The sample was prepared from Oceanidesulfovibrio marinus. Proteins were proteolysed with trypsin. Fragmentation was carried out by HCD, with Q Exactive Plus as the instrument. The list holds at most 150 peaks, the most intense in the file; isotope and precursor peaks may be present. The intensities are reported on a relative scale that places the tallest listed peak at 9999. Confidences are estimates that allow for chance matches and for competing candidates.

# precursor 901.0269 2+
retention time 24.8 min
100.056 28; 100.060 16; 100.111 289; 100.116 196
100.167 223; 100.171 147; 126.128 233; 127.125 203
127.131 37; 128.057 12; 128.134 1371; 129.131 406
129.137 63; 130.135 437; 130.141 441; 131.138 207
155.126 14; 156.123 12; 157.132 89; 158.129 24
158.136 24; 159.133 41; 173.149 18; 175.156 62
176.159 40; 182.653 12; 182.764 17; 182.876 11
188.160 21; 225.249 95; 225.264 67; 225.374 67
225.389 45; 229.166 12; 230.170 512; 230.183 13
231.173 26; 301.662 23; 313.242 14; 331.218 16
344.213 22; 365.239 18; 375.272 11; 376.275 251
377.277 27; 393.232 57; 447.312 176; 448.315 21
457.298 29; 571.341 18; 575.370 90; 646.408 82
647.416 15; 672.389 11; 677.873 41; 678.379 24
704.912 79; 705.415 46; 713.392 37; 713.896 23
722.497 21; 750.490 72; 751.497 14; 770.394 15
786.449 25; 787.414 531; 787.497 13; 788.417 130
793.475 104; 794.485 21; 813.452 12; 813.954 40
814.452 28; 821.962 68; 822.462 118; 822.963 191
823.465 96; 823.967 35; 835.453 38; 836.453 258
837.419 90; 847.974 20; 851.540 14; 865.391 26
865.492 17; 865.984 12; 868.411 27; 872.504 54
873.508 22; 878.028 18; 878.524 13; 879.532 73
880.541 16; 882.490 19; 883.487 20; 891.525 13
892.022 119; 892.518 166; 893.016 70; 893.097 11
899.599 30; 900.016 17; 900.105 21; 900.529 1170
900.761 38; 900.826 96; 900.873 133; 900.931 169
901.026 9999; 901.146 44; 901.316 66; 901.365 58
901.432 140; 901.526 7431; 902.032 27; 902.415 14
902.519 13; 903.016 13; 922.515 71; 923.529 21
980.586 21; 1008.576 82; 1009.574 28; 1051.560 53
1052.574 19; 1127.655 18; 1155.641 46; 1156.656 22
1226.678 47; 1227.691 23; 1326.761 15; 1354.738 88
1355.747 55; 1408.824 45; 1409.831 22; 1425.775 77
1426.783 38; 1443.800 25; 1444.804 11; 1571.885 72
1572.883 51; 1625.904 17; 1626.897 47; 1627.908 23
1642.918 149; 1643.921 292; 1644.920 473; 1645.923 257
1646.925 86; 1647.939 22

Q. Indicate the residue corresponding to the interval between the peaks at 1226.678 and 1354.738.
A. Observed difference: 128.060. Matching residue: glutamine (Q). Residue mass: 128.059.

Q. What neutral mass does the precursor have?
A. The expression (m/z − 1.00728) × 2 evaluates to 1800.039 Da.

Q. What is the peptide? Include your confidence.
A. (tmt)-YK(tmt)EEFAQAK(tmt)
Match confidence: 0.99

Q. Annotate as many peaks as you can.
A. 126.128 -> tag reporter, 127.125 -> tag reporter, 127.131 -> tag reporter, 128.134 -> tag reporter, 129.131 -> tag reporter, 129.137 -> tag reporter, 130.135 -> tag reporter, 130.141 -> tag reporter, 131.138 -> tag reporter, 230.170 -> whole tag, 231.173 -> whole tag 13C, 365.239 -> a1+, 376.275 -> y1+, 377.277 -> y1+ 13C, 393.232 -> b1+, 447.312 -> y2+, 448.315 -> y2+ 13C, 575.370 -> y3+, 646.408 -> y4+, 647.416 -> y4+ 13C, 677.873 -> b7++, 678.379 -> b7++ 13C, 704.912 -> y8++, 705.415 -> y8++ 13C, 713.392 -> b8++, 713.896 -> b8++ 13C, 722.497 -> a2+, 750.490 -> b2+, 751.497 -> b2+ 13C, 793.475 -> y5+, 794.485 -> y5+ 13C, 851.540 -> a3+, 879.532 -> b3+, 880.541 -> b3+ 13C, 892.022 -> precursor-H2O++, 892.518 -> precursor-NH3++, 893.016 -> precursor-NH3++ 13C, 901.026 -> precursor++, 922.515 -> y6+, 980.586 -> a4+, 1008.576 -> b4+, 1009.574 -> b4+ 13C, 1051.560 -> y7+, 1127.655 -> a5+, 1155.641 -> b5+, 1226.678 -> b6+, 1227.691 -> b6+ 13C, 1354.738 -> b7+, 1355.747 -> b7+ 13C, 1408.824 -> y8+, 1409.831 -> y8+ 13C, 1425.775 -> b8+, 1426.783 -> b8+ 13C